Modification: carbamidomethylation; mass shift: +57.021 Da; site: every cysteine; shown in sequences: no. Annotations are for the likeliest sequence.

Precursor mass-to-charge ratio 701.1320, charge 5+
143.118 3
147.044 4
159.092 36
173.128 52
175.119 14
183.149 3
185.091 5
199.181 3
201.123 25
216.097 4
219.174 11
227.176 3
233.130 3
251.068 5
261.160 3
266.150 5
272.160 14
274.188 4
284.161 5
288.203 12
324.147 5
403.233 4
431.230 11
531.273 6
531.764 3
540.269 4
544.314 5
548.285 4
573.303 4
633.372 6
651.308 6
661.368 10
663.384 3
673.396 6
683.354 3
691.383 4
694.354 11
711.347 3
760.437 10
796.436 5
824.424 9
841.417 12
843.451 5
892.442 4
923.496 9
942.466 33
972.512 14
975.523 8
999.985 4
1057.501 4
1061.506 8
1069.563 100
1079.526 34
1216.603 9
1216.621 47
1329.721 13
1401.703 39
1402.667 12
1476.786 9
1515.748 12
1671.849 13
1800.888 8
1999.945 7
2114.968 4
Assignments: 159.092: Imm-W, 175.119: y1, 233.130: a2, 266.150: y4++, 288.203: y2, 540.269: y8++, 694.354: y5, 711.347: b12-H2O++, 841.417: y6, 892.442: y13-NH3++, 923.496: b8, 942.466: y7, 1061.506: y8-H2O, 1079.526: y8, 1216.603: y9, 1402.667: y10, 1515.748: y11, 1671.849: y12, 1800.888: y13
Proposed sequence: YPIEHGIITNWDDM(+15.99)EK(+27.99)IWHHTFYNELR
Match confidence: more likely than not, 80%
Not ruled out: -
Measured neutral mass: 3500.624 Da

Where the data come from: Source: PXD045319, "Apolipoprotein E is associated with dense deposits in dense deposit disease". Sample species: Homo sapiens. Sample details: material: laser-microdissected glomeruli (FFPE kidney biopsy); clinical group: C3 glomerulonephritis. The proteins were cleaved with trypsin.